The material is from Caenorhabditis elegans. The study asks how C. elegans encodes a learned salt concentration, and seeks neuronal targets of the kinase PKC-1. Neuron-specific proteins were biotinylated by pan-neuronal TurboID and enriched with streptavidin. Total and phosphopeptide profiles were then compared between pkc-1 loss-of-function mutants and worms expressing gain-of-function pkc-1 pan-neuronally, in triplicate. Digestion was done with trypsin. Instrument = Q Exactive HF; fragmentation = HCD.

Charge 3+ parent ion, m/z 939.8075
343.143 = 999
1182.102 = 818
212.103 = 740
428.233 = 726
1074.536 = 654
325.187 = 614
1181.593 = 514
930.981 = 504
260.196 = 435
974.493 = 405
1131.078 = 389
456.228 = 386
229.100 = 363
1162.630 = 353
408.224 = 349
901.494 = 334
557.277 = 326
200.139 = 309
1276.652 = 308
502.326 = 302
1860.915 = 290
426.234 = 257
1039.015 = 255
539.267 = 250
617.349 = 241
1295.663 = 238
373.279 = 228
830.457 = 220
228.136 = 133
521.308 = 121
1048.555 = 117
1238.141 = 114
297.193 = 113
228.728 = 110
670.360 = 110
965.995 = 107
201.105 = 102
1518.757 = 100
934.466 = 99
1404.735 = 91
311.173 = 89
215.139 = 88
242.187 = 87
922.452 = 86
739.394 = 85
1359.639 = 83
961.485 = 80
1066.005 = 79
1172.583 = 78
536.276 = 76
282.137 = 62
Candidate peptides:
1. MPNITLAESPSGTNKNNFANVDEILK (almost certain, 99%)
Modifications: none | Chemical formula: C121H197N33O42S | Error: -0.3 ppm | Explained intensity: 89% | Bond coverage: 18 of 25 | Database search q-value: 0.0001 | From protein: Acetyl-CoA carboxylase (pod-2, H2L0M0) | Residues: 212-237 | Protein's organism: Caenorhabditis elegans | Neutral mass: 2816.401 Da | Order not shown by the fragments: M1-P2, P10-N14, N20-V21, L25-K26
Annotated peaks: 200.139 is int(NI-CO), 201.105 is a2, 212.103 is int(PN), 215.139 is int(IT), 228.136 is int(NI), 229.100 is b2, 242.187 is y2-H2O, 260.196 is y2, 325.187 is int(PNI), 343.143 is b3, 373.279 is y3, 426.234 is int(PNIT), 428.233 is a4, 456.228 is b4, 502.326 is y4, 539.267 is b5-H2O, 557.277 is b5, 617.349 is y5, 670.360 is b6, 830.457 is y7, 901.494 is y8, 922.452 is y17-NH3 2+, 930.981 is y17 2+, 965.995 is y18-NH3 2+, 974.493 is y18 2+, 1039.015 is y19 2+, 1048.555 is y9, 1066.005 is y20-NH3 2+, 1074.536 is y20 2+, 1131.078 is y21 2+, 1162.630 is y10, 1172.583 is y22-H2O 2+, 1181.593 is y22 2+, 1182.102 is y22 2+ isotope, 1238.141 is y23 2+, 1276.652 is y11, 1404.735 is y12, 1860.915 is y17